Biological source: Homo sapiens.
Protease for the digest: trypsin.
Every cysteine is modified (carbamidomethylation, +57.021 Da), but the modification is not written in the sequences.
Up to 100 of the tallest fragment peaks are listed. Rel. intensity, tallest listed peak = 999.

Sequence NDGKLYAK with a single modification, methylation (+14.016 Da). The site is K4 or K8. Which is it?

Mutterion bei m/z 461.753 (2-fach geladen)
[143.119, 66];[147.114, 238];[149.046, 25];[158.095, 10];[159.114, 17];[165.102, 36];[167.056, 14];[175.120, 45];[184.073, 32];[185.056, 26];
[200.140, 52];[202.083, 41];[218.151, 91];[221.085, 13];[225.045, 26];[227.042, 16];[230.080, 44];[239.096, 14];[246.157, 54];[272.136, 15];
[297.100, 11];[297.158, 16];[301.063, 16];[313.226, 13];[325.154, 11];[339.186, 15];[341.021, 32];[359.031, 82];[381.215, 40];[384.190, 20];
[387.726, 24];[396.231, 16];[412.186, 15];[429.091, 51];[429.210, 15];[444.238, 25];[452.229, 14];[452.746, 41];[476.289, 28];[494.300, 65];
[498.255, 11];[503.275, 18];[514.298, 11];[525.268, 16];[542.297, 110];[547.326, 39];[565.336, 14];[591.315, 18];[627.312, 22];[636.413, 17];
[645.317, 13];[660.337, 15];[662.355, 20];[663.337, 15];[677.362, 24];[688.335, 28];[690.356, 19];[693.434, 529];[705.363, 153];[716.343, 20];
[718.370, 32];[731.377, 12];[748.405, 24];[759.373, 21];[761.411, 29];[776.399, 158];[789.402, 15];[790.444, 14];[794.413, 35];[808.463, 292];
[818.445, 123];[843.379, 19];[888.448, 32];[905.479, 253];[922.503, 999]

K4, not K8, is consistent with y1 at 147.114, b6 at 705.363 and b7 at 776.399. The modification is assigned to K4: NDGK[+14.0157]LYAK.

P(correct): 90%
Ion assignments: {"prec": 922.503, "y6": 693.434, "y7": 808.463, "y1": 147.114, "b7": 776.399, "b6": 705.363, "b5": 542.297, "y2": 218.151, "y4": 494.300, "y2-H2O": 200.140, "b2": 230.080, "a2": 202.083, "y3": 381.215, "b6-NH3": 688.335, "y4-H2O": 476.289, "a6": 677.362, "a7": 748.405, "b7-NH3": 759.373, "y5": 636.413, "b5-NH3": 525.268, "b4": 429.210, "b4-NH3": 412.186, "y7-H2O": 790.444, "int. GK[+14.0157]L": 313.226}